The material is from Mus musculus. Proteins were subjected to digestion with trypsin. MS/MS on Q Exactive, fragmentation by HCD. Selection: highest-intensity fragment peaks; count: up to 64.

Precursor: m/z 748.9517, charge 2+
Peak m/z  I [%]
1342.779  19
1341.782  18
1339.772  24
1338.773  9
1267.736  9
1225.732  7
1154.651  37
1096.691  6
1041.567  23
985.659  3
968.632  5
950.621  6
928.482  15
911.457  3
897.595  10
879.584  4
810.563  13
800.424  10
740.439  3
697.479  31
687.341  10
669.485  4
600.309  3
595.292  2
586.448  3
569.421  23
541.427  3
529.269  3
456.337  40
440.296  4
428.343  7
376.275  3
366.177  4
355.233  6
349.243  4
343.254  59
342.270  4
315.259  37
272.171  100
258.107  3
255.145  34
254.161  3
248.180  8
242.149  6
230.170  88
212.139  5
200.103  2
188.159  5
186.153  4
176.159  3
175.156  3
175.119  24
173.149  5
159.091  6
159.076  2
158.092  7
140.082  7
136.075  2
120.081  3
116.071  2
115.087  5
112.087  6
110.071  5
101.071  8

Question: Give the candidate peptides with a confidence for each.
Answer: [+229.1629]-IIIQLSAQEPR
Confidence in the match: 0.99

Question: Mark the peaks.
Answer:
101.071	immonium Q
112.087	immonium R-NH3
158.092	y(1)-NH3
159.076	internal SA
175.119	y(1)
200.103	internal AQ
230.170	tag ion
242.149	internal IQ
254.161	y(2)-H2O
255.145	y(2)-NH3
258.107	internal QE
272.171	y(2)
315.259	a(1)
343.254	b(1)
355.233	internal IIQ
428.343	a(2)
456.337	b(2)
529.269	y(4)
541.427	a(3)
569.421	b(3)
600.309	y(5)
669.485	a(4)
687.341	y(6)
697.479	b(4)
740.439	prec-NH3++
800.424	y(7)
810.563	b(5)
879.584	b(6)-H2O
897.595	b(6)
911.457	y(8)-NH3
928.482	y(8)
950.621	b(7)-H2O
968.632	b(7)
1041.567	y(9)
1096.691	b(8)
1154.651	y(10)
1225.732	b(9)

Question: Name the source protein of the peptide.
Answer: Alpha-mannosidase 2 (Man2a1, P27046), residues 638 to 648.

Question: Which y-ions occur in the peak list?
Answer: y1, y2, y4, y5, y6, y7, y8, y9 and y10.